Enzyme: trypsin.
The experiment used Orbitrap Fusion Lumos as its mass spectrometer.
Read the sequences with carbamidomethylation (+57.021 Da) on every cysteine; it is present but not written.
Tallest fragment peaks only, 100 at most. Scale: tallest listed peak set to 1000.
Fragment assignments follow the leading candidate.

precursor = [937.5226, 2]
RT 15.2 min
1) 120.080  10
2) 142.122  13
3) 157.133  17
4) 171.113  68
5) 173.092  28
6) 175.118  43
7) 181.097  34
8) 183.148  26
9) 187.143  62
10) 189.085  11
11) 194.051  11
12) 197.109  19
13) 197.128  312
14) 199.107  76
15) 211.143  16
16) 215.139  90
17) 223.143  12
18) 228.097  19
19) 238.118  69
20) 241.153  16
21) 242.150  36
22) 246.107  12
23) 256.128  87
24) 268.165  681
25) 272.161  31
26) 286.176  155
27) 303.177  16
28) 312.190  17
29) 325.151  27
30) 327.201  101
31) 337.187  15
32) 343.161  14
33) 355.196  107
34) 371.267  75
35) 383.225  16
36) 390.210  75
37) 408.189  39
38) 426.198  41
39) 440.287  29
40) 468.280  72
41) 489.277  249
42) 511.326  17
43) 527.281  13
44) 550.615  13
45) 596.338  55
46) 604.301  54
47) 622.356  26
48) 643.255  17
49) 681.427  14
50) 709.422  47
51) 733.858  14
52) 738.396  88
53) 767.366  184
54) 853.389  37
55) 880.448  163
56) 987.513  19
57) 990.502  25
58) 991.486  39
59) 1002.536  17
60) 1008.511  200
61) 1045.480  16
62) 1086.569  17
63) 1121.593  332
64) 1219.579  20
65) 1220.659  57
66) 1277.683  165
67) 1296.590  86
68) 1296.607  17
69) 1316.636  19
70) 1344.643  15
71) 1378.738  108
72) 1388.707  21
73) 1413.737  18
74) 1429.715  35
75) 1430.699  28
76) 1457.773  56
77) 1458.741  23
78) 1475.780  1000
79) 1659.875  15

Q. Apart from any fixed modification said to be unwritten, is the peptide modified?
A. No modifications to list.

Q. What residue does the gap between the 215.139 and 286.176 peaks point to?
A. Between the peaks lies a gap of 71.037, matching alanine (A), for which the residue mass is 71.037.

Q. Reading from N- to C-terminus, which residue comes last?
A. R (arginine).

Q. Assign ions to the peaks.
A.
  175.118 y1 +R
  303.177 y2 +Q
  390.210 y3 +S
  489.277 y4 +V
  604.301 y5 +D
  767.366 y6 +Y
  880.448 y7 +I
  1008.511 y8 +Q
  1121.593 y9 +L
  1220.659 y10 +V
  1277.683 y11 +G
  1378.738 y12 +T
  1475.780 y13 +P
  738.396 y13++
  215.139 b2 +IT
  286.176 b3 +A
  990.502 y8-H2O
  991.486 y8-NH3
  1457.773 y13-H2O
  1458.741 y13-NH3
  197.128 b2-H2O
  268.165 b3-H2O
  187.143 a2
  171.113 internal-PT-CO
  173.092 internal-TA
  181.097 internal-PT-H2O
  183.148 internal-LP-CO
  199.107 internal-PT
  211.143 internal-LP
  238.118 internal-PTG-H2O
  242.150 internal-LQ
  256.128 internal-PTG
  312.190 internal-LPT
  355.196 internal-PTGV
  383.225 internal-TALP
  468.280 internal-PTGVL
  596.338 internal-PTGVLQ

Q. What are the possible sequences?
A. ITALPTGVLQIYDVSQR (99%)

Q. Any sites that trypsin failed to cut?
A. No missed sites.

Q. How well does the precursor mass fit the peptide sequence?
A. theoretical_mz=937.5227; error=-0.1 ppm.

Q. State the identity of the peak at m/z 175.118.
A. Ion y1 is the peak at m/z 175.118: the last residue (R), charge 1+.